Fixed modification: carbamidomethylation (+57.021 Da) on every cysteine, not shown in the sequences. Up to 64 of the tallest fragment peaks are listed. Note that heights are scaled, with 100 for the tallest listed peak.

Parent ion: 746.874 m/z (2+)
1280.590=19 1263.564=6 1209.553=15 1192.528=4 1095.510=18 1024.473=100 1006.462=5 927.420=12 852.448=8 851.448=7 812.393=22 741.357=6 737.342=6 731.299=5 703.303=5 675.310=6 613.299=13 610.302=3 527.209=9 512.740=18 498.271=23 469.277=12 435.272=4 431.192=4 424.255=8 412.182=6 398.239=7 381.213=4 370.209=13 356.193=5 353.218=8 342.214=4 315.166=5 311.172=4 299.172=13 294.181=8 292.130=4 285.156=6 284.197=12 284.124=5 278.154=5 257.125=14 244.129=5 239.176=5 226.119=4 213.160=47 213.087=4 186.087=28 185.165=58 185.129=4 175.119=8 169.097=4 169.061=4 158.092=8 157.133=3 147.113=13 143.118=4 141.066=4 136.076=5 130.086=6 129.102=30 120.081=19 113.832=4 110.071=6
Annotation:
1024.473	y9
185.165	a2
213.160	b2
129.102	y1-H2O
186.087	int. AN
498.271	y4
812.393	y7
120.081	immonium F
1280.590	y12
512.740	y9(2+)
1095.510	y10
1209.553	y11
257.125	int. ANA
370.209	int. LANA
147.113	y1
613.299	y5
299.172	int. LAN
927.420	y8
469.277	b5
284.197	b3
527.209	int. PDAQD
158.092	int. AN-CO
294.181	y2
398.239	b4
412.182	int. PDAQ
741.357	y6
130.086	y1-NH3
1263.564	y12-NH3
1006.462	y9-H2O
284.124	int. APD
185.129	int. LA
213.087	int. PD
381.213	b4-NH3
1192.528	y11-NH3
169.097	int. AP
157.133	int. LA-CO
Top candidate: VLANAPDAQDGFFK
Estimated probability: 0.99
Also possible: nothing close
PTMs: none
Explained intensity: 81%
Bonds covered: 11 of 13
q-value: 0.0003
Neutral mass: 1491.733 Da
Residues whose order the peaks leave open: V1-L2, G11-F12

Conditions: For digestion, trypsin was used. Precursors were fragmented using HCD; instrument: Orbitrap Exploris 480.